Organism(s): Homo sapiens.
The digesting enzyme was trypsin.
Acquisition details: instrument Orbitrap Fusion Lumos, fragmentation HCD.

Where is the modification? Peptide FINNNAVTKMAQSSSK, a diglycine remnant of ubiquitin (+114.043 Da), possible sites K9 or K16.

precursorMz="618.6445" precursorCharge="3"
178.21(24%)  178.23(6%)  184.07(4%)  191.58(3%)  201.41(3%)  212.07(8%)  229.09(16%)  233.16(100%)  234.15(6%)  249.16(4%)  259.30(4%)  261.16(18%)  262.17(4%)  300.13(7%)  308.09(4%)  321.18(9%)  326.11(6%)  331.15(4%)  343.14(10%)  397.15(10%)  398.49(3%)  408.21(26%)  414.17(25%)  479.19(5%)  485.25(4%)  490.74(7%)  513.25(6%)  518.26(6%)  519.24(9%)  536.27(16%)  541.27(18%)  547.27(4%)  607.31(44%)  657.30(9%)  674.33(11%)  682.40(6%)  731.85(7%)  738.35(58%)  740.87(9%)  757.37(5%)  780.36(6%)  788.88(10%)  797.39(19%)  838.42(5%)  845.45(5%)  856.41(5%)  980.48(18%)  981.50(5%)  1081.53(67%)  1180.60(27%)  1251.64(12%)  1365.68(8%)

The signal assigned to y4 at 408.21, y6 at 607.31 and y7 at 738.35 is compatible with K9 and not with K16. The modification is placed on K9, which gives FINNNAVTK(gg)MAQSSSK.

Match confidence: 99%
Fragment ions: 233.16 a2 | 1081.53 y9 | 738.35 y7 | 607.31 y6 | 1180.60 y10 | 408.21 y4 | 414.17 int. NNNA | 797.39 y14^2+ | 980.48 y8 | 261.16 b2 | 541.27 y9^2+ | 536.27 y5 | 229.09 int. NN | 1251.64 y11 | 674.33 b6 | 343.14 int. NNN | 788.88 y14-17^2+ | 519.24 y5-17 | 657.30 b6-17 | 321.18 y3 | 1365.68 y12 | 731.85 y13-17^2+ | 300.13 int. NNA | 490.74 y8^2+ | 234.15 y2 | 331.15 int. MAQ